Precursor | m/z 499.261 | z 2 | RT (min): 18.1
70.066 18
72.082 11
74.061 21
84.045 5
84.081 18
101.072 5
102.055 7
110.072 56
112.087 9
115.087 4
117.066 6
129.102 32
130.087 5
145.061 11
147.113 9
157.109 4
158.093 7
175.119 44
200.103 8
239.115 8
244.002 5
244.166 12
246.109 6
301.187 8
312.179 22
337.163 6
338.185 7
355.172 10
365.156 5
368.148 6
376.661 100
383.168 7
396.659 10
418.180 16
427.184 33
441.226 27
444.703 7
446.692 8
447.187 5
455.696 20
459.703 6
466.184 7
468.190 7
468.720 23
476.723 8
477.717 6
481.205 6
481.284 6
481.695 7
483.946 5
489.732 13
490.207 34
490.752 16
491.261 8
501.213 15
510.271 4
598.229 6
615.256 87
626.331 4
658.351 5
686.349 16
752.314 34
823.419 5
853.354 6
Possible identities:
- RLEGTEHR 90%
Mods: none
Observed mass: 996.507 Da
What each peak is: 74.061 is imm T, 84.045 is imm E-H2O, 102.055 is imm E, 110.072 is imm H, 112.087 is imm R-NH3, 157.109 is y1-H2O, 158.093 is y1-NH3, 175.119 is y1, 312.179 is y2, 441.226 is y3, 490.752 is parent-NH3(2+), 658.351 is a6, 686.349 is b6, 823.419 is b7

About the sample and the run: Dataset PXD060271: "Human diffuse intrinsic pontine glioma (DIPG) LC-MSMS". Source organism: Homo sapiens. Conditions of this sample: material: cells; extract: anti-Flag immunoprecipitation. The protease used was trypsin. MS instrument: Q Exactive HF | fragmentation: HCD.